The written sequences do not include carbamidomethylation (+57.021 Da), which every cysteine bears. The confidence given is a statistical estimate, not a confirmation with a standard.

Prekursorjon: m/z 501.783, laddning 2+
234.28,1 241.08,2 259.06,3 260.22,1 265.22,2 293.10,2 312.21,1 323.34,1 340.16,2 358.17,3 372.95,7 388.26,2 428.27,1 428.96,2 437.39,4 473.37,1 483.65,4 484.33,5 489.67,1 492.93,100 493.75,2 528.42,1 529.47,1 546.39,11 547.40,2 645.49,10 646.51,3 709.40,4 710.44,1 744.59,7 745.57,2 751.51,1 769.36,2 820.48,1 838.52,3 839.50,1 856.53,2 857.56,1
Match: EEVVGRVSK [99%]
Theoretical neutral mass: 1001.5506 Da; Explained intensity: 79%; Bond coverage: 4 of 8; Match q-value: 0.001; From protein: 1-pyrroline-5-carboxylate dehydrogenase 2 (putC, P94391); Location: 61-69; Order not shown by the fragments: G5-K9
Labelled peaks: 546.39 y5, 645.49 y6, 744.59 y7, 372.95 y7^2+, 437.39 y8^2+, 259.06 b2, 358.17 b3, 241.08 b2-H2O, 340.16 b3-H2O, 838.52 b8-H2O, 492.93 parent-H2O^2+, 547.40 y5 isotope, 646.51 y6 isotope, 745.57 y7 isotope

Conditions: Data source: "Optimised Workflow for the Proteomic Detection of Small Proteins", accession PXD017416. The biological material was derived from Bacillus subtilis subsp. subtilis str. 168. Experimental condition: strain: 168 trp+; material: cells (intracellular proteins); extract: Lys-C digest; method: LTQ Orbitrap Elite, CID. Fragmentation = CID. The fragment scans are low resolution (about ±0.5 m/z).